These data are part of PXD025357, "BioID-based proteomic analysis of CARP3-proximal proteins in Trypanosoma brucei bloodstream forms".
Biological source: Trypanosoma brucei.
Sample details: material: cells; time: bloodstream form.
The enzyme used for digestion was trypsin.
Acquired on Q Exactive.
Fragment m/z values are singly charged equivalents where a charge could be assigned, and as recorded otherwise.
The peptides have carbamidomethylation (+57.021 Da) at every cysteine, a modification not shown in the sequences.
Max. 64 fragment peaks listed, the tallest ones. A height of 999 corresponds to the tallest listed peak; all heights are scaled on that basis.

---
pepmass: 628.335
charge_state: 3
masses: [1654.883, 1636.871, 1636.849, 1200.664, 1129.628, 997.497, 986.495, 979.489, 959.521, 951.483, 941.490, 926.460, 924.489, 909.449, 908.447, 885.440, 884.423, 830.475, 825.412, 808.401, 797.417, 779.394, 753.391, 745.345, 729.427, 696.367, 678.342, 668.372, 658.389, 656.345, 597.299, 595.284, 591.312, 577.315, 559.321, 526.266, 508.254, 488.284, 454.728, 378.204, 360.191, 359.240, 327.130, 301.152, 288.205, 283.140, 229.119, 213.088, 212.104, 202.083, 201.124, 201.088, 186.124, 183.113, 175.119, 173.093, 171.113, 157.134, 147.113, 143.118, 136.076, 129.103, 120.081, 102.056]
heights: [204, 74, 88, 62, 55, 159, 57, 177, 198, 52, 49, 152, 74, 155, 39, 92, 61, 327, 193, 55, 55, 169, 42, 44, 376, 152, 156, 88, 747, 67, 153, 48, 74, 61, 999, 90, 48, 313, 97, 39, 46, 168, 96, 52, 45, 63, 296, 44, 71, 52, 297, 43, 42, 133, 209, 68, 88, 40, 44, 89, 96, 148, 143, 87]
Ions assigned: 102.056: E immonium, 143.118: int AV-28, 171.113: int AV, 173.093: int TA, 175.119: y1, 201.088: int AE, 201.124: a2, 212.104: int PN, 213.088: int DP, 229.119: b2, 288.205: y2, 327.130: int DPN, 359.240: y3, 488.284: y4, 526.266: int PNDKA, 559.321: y5, 597.299: int PNDKAA, 658.389: y6, 729.427: y7, 797.417: a8, 825.412: b8, 830.475: y8, 924.489: b9, 959.521: y9, 1129.628: y11, 1200.664: y12, 1636.871: y16-18, 1654.883: y16
Putative peptide: LDPNDKAAVETAVAEAIR, probability 0.99
Chemical formula: C80H135N23O29
Monoisotopic mass: 1881.9796 Da
Backbone bonds with an ion: 13 of 17
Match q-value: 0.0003
From protein: Glucose-regulated protein 78, putative (Tb11.02.5450, Q384Q5)
Location: 589-606
Species: Trypanosoma brucei
Stretches of unproven order: L1-D2, P3-K6